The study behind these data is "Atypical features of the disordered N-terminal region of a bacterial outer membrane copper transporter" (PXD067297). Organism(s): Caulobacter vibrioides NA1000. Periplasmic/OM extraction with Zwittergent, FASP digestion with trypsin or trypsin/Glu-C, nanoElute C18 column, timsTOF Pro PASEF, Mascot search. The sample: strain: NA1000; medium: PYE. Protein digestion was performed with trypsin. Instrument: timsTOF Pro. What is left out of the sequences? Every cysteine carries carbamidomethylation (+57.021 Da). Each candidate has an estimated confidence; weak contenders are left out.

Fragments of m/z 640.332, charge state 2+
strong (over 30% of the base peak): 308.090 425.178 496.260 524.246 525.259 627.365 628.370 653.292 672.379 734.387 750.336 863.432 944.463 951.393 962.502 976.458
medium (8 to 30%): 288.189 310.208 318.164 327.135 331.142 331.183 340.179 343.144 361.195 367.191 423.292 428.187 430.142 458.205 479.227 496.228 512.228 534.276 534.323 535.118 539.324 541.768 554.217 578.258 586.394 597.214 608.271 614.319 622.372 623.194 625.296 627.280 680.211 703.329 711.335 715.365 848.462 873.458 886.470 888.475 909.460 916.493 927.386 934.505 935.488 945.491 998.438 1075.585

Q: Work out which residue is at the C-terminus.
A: Residue: glutamate (E).

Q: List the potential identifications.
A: YFNVEPLVIGE
Assignment confidence: almost certain

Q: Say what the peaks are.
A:
310.208 → internal PLV
318.164 → y3
423.292 → internal PLVI
425.178 → b3
524.246 → b4
625.296 → a5
627.365 → y6
653.292 → b5
750.336 → b6
863.432 → b7
944.463 → b8-H2O
962.502 → b8
1075.585 → b9

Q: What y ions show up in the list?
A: y3 and y6.

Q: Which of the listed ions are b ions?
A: b3, b4, b5, b6, b7, b8 and b9.

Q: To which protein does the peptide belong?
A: Type III pantothenate kinase (coaX, Q9A6Z1), residues 81 to 91.

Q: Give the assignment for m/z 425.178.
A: At m/z 425.178: b3, corresponding to the first 3 residues (YFN), charge 1+.